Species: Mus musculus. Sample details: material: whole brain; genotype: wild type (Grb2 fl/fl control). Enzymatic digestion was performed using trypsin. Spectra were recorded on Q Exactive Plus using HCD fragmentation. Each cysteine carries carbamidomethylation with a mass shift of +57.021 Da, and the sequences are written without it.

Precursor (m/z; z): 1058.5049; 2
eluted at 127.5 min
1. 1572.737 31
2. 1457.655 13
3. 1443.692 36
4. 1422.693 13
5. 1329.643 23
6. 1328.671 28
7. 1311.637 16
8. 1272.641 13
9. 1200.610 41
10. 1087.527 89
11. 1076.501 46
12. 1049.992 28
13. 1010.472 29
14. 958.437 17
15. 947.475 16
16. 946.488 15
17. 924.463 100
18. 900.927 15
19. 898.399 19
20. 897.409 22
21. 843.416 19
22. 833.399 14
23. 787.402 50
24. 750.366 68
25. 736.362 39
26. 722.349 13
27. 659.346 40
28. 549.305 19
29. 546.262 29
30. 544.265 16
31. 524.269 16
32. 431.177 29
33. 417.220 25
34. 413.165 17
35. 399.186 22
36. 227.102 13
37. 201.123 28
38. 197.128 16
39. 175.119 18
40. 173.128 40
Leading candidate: SIDDLEDQLYHQLEQNR
Probability correct: 0.99
Modifications: none; Theoretical neutral mass: 2114.9869 Da; Precursor mass error: +4.0 ppm; Bonds covered: 14 of 16; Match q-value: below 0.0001; From protein: Tropomyosin 1, alpha (Tpm1, E9Q452); Location: 252-268; Species: Mus musculus; Observed mass: 2114.995 Da; Order taken from the database: S1-I2, Q15-N16
Interpreted peaks: 175.119 (y1 +R) | 417.220 (y3 +QN) | 546.262 (y4 +E) | 659.346 (y5 +L) | 787.402 (y6 +Q) | 924.463 (y7 +H) | 1087.527 (y8 +Y) | 1200.610 (y9 +L) | 1328.671 (y10 +Q) | 1443.692 (y11 +D) | 722.349 (y11^2+) | 1572.737 (y12 +E) | 843.416 (y13^2+ +L) | 900.927 (y14^2+ +D) | 958.437 (y15^2+ +D) | 201.123 (b2 +SI) | 431.177 (b4 +DD) | 544.265 (b5 +L) | 1457.655 (b12) | 1311.637 (y10-17) | 413.165 (b4-18) | 173.128 (a2) | 1049.992 (precursor-17^2+)